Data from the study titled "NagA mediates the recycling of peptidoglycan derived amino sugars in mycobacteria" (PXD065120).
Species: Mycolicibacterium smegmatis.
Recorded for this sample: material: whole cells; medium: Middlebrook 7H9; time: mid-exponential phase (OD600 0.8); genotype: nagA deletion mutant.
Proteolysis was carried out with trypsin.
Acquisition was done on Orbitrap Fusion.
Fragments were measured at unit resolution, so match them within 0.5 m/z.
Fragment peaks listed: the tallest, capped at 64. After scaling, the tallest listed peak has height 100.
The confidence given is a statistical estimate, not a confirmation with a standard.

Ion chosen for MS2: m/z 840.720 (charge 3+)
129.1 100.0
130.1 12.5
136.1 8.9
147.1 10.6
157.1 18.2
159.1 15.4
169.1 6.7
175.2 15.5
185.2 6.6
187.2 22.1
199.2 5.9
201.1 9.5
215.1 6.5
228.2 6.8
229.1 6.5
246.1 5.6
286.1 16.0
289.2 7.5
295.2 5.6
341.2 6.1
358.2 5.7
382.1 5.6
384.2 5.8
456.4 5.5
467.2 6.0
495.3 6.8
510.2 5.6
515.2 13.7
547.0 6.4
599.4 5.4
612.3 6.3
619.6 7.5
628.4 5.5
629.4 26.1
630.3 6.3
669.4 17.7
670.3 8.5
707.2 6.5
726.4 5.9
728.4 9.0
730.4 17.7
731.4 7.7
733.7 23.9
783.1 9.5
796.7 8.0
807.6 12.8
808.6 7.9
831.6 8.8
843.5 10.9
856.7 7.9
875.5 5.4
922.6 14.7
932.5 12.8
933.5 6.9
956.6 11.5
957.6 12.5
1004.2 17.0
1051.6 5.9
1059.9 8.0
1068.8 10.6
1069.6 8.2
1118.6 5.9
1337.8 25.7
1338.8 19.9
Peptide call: GVEVEYMVKDDEGHGFVNPENR - 99%
Mods: none
Formula: C108H162N30O38S
Theoretical neutral mass: 2519.1387 Da
Matched intensity: 44%
Bonds covered: 15 of 21
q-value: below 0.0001
Organism: Mycolicibacterium smegmatis
Observed mass: 2519.138 Da
Peak annotations: y1 +R at 175.2, y2 +N at 289.2, y4 +PE at 515.2, y5 +N at 629.4, y6 +V at 728.4, y7 +F at 875.5, y8 +G at 932.5, y11 2+ +EGH at 628.4, y14 2+ +KDD at 807.6, y16 2+ +MV at 922.6, y17 2+ +Y at 1004.2, y18 2+ +E at 1068.8, b2 +GV at 157.1, b3 +E at 286.1, b13 2+ at 726.4, y5-NH3 at 612.3, y9-H2O at 1051.6, a2 at 129.1, Imm-Y at 136.1, y5 isotope at 630.3, y8 isotope at 933.5